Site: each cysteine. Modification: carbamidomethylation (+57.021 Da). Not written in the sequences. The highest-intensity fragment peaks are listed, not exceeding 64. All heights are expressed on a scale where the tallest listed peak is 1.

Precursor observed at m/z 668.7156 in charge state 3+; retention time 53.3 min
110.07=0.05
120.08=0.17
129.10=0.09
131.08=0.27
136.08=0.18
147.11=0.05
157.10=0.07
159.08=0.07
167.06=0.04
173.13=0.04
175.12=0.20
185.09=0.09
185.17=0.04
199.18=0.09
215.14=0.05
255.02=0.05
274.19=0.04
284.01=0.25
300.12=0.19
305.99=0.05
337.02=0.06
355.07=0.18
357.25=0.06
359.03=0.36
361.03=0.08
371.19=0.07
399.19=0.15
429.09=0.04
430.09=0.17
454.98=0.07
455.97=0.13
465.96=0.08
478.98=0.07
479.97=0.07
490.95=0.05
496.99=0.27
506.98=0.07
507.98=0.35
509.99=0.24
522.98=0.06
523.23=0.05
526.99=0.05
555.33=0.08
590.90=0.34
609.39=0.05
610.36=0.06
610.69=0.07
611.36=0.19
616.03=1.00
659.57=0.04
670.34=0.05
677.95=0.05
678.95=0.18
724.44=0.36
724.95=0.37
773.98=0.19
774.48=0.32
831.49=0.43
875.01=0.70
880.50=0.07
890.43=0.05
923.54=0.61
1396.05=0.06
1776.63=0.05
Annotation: 175.12: y1 +R | 611.36: y10(2+) | 724.44: y12(2+) +IL | 773.98: y13(2+) +V | 831.49: y14(2+) +D | 875.01: y15(2+) +S | 923.54: y16(2+) +P | 616.03: y16(3+) | 159.08: b2 +SA | 670.34: b7 | 131.08: a2 | 300.12: int PSD | 399.19: int PSDV | 110.07: H immonium | 724.95: y12(2+)+i | 774.48: y13(2+)+i
Best candidate: SAPSDVILVRDEIALLHR, 99%
PTMs: none
Precursor error: +4.3 ppm
Bond coverage: 8 of 17
Protein: Calcium homeostasis modulator protein 4 (CALHM4, Q5JW98)
Position in protein: 165-182
Organism: Homo sapiens
Measured neutral mass: 2003.125 Da
Stretches of unproven order: S1-A2, V9-H17

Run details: This sample is of Homo sapiens origin. The proteins were cleaved with trypsin. Which fragmentation method? HCD.